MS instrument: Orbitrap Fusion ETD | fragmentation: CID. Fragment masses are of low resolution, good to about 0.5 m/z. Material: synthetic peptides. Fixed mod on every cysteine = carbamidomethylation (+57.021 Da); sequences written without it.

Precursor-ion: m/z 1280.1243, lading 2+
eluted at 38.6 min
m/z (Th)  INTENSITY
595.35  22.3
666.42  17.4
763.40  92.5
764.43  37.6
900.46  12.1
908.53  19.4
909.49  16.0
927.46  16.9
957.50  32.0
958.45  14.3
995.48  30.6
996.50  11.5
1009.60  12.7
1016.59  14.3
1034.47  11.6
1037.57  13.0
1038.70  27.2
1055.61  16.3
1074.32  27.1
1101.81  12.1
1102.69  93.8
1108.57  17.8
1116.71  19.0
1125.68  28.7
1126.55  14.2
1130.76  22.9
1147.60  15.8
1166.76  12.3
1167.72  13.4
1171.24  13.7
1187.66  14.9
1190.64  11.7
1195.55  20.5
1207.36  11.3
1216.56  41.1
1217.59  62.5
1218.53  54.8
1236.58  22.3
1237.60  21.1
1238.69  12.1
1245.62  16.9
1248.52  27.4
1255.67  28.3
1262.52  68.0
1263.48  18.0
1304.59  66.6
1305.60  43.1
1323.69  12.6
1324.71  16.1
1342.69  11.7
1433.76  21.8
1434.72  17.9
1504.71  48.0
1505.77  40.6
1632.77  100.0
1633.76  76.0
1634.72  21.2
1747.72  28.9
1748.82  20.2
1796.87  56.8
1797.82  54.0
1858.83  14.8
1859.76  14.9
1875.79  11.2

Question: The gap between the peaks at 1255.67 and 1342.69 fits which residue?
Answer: With a residue mass of 87.03, serine (S) matches the gap of 87.02.

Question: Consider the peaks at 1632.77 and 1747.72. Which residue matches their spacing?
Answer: The observed gap, 114.95, agrees with the residue mass of aspartate (D), 115.03.

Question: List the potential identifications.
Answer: GEILASLQDGAAESPYGHPAGIDYK (very strong, 99%)

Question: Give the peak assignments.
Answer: [(595.35, "y5"), (666.42, "b7-H2O or y6"), (763.40, "y7"), (764.43, "y7 iso1"), (900.46, "y8"), (927.46, "b9"), (957.50, "y9"), (958.45, "y9 iso1"), (1037.57, "b11-H2O"), (1038.70, "y20^2"), (1055.61, "b11"), (1108.57, "b12-H2O"), (1125.68, "b23^2"), (1130.76, "y22^2"), (1217.59, "y11"), (1218.53, "y11 iso1"), (1255.67, "b13"), (1304.59, "y12"), (1305.60, "y12 iso1"), (1324.71, "b14-H2O"), (1342.69, "b14"), (1433.76, "y13"), (1434.72, "y13 iso1"), (1504.71, "y14"), (1505.77, "y14 iso1"), (1632.77, "y16"), (1633.76, "y16 iso1"), (1747.72, "y17"), (1748.82, "y17 iso1"), (1796.87, "b18"), (1797.82, "b18 iso1"), (1858.83, "y18-NH3"), (1859.76, "y18-NH3 iso1"), (1875.79, "y18")]

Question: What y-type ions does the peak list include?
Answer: y5, y7, y8, y9, y11, y12, y13, y14, y16, y17, y18, y20 and y22.